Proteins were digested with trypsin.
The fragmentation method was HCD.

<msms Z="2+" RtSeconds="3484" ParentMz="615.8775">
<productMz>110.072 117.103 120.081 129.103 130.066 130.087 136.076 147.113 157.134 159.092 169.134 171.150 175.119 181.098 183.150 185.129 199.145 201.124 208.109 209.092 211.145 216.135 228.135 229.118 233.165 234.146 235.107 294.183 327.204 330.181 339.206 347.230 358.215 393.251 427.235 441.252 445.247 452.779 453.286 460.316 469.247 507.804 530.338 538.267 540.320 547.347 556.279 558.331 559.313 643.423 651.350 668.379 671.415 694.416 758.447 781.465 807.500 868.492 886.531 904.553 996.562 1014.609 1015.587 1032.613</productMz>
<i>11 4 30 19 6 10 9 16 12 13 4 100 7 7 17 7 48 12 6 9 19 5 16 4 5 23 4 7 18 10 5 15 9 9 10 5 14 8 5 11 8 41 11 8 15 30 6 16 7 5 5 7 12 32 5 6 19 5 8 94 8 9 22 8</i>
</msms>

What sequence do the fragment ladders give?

Precursor: m/z 615.8775; charge: 2+; neutral mass: 1229.740 Da.

y-ion series, C-terminus onward, starting at 19.018 (water plus a proton):
y1 147.113: +128.095 = K
y2 234.146: +87.033 = S
y3 347.230: +113.084 = L/I
y4 460.316: +113.086 = L/I
y5 547.347: +87.031 = S
y6 694.416: +147.069 = F
y7 807.500: +113.084 = L/I
y8 904.553: +97.053 = P
y9 1032.613: +128.060 = Q
Gap between the last y ion and the whole peptide (MH+): 198.13 = maybe V + V

b ladder from the N-terminus, baseline proton = 1.007:
b2 199.145: +198.138 = maybe V + V
b3 327.204: +128.059 = Q

Result: {198.138}QPLFSLLSK, incomplete where a mass is shown. L stands for leucine or isoleucine, which have the same mass.

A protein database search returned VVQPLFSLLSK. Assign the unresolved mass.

VV accounts for the 198.138 gap (calc. 198.137).
The whole peptide comes to 1229.738 Da, against 1229.740 measured.

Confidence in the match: almost certain, 99%
Fragment annotation: 171.150 (a(2)), 904.553 (y(8)), 199.145 (b(2)), 507.804 (y(9)-H2O++), 694.416 (y(6)), 547.347 (y(5)), 120.081 (F immonium), 234.146 (y(2)), 1015.587 (y(9)-NH3), 129.103 (y(1)-H2O), 211.145 (int PL), 807.500 (y(7)), 327.204 (b(3)), 183.150 (int PL-CO), 558.331 (int PLFSL), 228.135 (int VQ), 147.113 (y(1)), 347.230 (y(3)), 445.247 (int PLFS), 201.124 (int SL), 671.415 (int PLFSLL), 460.316 (y(4)), 130.087 (y(1)-NH3), 358.215 (int PLF), 1014.609 (y(9)-H2O), 452.779 (y(8)++), 1032.613 (y(9)), 216.135 (y(2)-H2O), 339.206 (int QPL), 235.107 (int FS)